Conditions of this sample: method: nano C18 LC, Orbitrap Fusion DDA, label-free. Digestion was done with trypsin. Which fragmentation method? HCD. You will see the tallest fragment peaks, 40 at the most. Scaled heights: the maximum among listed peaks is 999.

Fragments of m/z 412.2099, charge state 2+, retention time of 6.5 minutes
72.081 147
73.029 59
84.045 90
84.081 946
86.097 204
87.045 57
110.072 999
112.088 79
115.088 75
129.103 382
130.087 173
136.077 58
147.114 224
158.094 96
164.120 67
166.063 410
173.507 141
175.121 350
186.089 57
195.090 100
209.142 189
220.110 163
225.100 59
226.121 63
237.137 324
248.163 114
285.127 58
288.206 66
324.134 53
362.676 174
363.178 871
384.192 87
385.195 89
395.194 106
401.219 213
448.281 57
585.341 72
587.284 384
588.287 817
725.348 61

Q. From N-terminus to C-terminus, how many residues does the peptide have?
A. 7 residues long.

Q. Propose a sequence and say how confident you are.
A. VHGEPER - fairly high

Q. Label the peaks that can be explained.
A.
175.121 → y1
401.219 → y3
587.284 → y5
362.676 → y6^2+
237.137 → b2
158.094 → y1-NH3
384.192 → y3-NH3
209.142 → a2
324.134 → HGE internal
72.081 → immonium V
84.045 → immonium E-H2O
110.072 → immonium H
112.088 → immonium R-NH3

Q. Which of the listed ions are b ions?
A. b2.

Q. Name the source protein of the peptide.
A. 5-methyltetrahydropteroyltriglutamate--homocysteine methyltransferase (MET6, P05694), residues 494 to 500.

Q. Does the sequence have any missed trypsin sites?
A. No.